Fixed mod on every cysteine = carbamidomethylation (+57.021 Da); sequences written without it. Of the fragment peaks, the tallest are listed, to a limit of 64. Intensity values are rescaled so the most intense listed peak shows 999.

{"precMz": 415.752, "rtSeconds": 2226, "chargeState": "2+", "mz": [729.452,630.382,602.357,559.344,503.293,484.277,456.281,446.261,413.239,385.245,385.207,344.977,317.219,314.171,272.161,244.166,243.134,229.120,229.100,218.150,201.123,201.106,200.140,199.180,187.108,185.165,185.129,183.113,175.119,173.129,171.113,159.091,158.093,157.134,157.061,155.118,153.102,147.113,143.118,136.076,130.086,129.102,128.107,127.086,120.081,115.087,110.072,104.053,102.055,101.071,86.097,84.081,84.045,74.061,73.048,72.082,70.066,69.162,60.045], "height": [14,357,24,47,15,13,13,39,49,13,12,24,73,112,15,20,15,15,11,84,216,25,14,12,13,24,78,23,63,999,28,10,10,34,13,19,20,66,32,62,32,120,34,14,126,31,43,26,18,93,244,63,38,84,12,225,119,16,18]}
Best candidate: TVALEVAK, 0.99
Modified residues: none; Chemical formula: C37H67N9O12; Monoisotopic mass: 829.4909 Da; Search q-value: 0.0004; Precursor neutral mass: 829.489 Da; Order not fixed by the main ion series: none
Peak annotations: 72.082 immonium V; 74.061 a1; 84.045 immonium E-H2O; 84.081 immonium K-NH3; 86.097 immonium L/I; 102.055 immonium E; 129.102 y1-H2O; 130.086 y1-NH3; 143.118 internal VA-CO; 147.113 y1; 157.134 internal AL-CO; 171.113 internal VA; 173.129 a2; 183.113 b2-H2O; 185.129 internal AL; 200.140 y2-H2O; 201.123 b2; 218.150 y2; 229.120 internal EV; 243.134 internal LE; 244.166 a3; 272.161 b3; 314.171 internal ALE; 317.219 y3; 385.245 b4; 413.239 internal VALE; 446.261 y4; 559.344 y5; 630.382 y6; 729.452 y7

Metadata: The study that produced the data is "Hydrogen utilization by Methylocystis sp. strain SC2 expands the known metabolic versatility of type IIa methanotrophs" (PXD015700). Sample from Methylocystis hydrogenophila. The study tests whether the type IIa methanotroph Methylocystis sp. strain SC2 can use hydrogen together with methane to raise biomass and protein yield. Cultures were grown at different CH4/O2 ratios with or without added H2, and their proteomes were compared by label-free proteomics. Conditions of this sample: strain: SC2; material: cells. The proteins were cleaved with trypsin. Recorded on Q Exactive.